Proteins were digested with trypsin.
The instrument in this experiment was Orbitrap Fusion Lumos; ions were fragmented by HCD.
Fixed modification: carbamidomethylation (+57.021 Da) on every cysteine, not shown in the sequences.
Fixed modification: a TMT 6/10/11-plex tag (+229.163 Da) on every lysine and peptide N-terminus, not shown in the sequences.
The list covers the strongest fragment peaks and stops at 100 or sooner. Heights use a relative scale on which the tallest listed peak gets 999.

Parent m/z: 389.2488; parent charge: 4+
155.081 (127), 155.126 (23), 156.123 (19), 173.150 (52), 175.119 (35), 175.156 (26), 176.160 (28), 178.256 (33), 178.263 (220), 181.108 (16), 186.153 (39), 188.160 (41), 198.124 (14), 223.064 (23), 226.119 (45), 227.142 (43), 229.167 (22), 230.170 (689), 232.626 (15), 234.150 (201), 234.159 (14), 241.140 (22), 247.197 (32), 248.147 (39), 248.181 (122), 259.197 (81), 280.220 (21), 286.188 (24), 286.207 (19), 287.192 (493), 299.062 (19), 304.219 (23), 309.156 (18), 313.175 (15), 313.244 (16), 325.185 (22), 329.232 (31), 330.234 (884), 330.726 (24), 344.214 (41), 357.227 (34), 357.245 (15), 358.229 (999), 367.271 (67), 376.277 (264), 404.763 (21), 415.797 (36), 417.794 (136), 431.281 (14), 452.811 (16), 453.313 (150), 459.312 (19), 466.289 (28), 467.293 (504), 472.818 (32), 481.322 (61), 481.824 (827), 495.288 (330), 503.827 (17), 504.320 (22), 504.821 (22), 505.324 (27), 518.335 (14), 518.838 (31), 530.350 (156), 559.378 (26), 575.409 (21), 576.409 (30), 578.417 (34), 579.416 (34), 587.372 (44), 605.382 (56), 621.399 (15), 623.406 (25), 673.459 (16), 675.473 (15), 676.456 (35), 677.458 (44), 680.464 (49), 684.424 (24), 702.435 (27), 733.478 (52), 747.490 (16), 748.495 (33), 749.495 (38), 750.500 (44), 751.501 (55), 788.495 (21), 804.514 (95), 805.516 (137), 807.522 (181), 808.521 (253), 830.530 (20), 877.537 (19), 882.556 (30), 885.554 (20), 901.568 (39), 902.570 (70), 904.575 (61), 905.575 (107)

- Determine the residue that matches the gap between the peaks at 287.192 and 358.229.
  Spacing 71.037 -> alanine (A), residue mass 71.037.

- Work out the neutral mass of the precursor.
  1552.966 Da [(m/z − 1.00728) × 4].

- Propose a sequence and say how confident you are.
  GAHPGATKK 99%

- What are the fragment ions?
  376.277 [y1 +K], 367.271 [y2++ +K], 417.794 [y3++ +T], 453.313 [y4++ +A], 481.824 [y5++ +G], 530.350 [y6++ +P], 287.192 [b1 +G], 358.229 [b2 +A], 495.288 [b3 +H], 248.147 [b3++], 325.185 [b5++ +PG], 472.818 [y5-H2O++], 259.197 [a1], 330.234 [a2], 467.293 [a3], 155.081 [int. PG], 226.119 [int. PGA], 459.312 [int. TK], 587.372 [int. GATK], 684.424 [int. PGATK], 230.170 [tag ion]

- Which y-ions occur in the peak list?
  y1, y2, y3, y4, y5 and y6.